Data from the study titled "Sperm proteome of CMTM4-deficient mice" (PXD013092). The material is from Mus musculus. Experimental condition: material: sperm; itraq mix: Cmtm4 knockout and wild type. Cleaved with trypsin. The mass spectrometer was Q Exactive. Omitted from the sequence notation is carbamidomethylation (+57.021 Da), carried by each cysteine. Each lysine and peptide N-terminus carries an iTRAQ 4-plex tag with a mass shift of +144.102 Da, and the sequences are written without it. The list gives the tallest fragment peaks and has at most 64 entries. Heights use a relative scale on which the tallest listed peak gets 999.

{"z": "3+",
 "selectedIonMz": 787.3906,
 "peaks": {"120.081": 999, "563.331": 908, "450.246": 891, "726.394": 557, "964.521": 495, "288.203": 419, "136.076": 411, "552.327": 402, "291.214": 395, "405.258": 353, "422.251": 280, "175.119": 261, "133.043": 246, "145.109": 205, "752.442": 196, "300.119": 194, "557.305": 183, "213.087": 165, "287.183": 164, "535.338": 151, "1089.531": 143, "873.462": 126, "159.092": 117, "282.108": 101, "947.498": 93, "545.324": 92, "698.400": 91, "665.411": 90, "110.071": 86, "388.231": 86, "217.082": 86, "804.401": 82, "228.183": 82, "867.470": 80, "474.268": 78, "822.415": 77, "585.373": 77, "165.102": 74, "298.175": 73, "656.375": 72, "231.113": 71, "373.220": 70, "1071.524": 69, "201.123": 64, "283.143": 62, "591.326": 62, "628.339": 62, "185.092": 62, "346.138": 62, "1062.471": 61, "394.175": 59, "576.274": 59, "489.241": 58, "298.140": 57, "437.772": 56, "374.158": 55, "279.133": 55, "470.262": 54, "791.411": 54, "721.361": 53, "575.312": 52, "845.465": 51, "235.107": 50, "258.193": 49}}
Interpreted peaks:
mz,ion
291.214,y1 +K
405.258,y2 +N
552.327,y3 +F
665.411,y4 +L
752.442,y5 +S
867.470,y6 +D
964.521,y7 +P
287.183,b2 +AA
450.246,b3 +Y
563.331,b4 +I
726.394,b5 +Y
873.462,b6 +F
1089.531,b8 +TD
388.231,y2-17
947.498,y7-17
545.324,b4-18
1071.524,b8-18
422.251,a3
535.338,a4
698.400,a5
845.465,a6
185.092,int PD-28
201.123,int SL
213.087,int PD
217.082,int TD
235.107,int AY
282.108,int PDS-18
300.119,int PDS
120.081,imm F
133.043,imm C(cam)
136.076,imm Y
145.109,cleaved tag
Plausible peptides:
#1 AAYIYFTDFCPDSLFNK 99%
Modifications: only the fixed ones
Theoretical neutral mass: 2359.1438 Da
Mass error: +2.6 ppm
Backbone bonds with an ion: 13 of 16
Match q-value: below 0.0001
Order not shown by the fragments: A1-A2, T7-D8, F9-C10